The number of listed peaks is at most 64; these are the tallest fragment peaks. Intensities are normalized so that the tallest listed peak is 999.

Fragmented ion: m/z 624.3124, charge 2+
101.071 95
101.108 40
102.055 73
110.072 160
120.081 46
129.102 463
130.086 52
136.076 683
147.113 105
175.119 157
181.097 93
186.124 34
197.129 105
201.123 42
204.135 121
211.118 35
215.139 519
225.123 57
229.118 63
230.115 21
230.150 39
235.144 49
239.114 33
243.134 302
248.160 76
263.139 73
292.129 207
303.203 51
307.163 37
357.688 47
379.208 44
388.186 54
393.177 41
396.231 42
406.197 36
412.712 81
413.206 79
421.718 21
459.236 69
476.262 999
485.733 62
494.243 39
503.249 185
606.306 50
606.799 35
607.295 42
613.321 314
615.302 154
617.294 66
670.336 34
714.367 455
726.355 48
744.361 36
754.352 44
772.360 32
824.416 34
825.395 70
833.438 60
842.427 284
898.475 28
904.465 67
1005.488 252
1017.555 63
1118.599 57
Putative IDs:
#1 ELYQTHPGFR - secure
Modified residues: none
Molecular formula: C57H82N16O16
Calculated monoisotopic mass: 1246.6095 Da
Precursor error: +0.6 ppm
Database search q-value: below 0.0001
Taxon: Myxococcus xanthus
Measured neutral mass: 1246.610 Da
Residues whose order the peaks leave open: E1-L2, G8-F9
Peaks accounted for:
imm Q 101.071
a1 102.055
imm H 110.072
imm F 120.081
imm Y 136.076
y1 175.119
internal TH-CO 211.118
a2 215.139
b2-H2O 225.123
internal QT 230.115
internal TH 239.114
b2 243.134
internal YQ 292.129
y5²⁺ 307.163
y6²⁺ 357.688
y3 379.208
b3-H2O 388.186
internal YQT 393.177
b3 406.197
y7-H2O²⁺ 412.712
y7-NH3²⁺ 413.206
y7²⁺ 421.718
y4-NH3 459.236
y4 476.262
y8-H2O²⁺ 494.243
y8²⁺ 503.249
y5 613.321
precursor-H2O²⁺ 615.302
b5-H2O 617.294
y6 714.367
b6-H2O 754.352
b6 772.360
y7-H2O 824.416
y7-NH3 825.395
y7 842.427
y8 1005.488

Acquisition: The sample material stems from Myxococcus xanthus DK 1622. Recorded for this sample: strain: DK1622 derivative. Digest: trypsin. Which instrument? Q Exactive.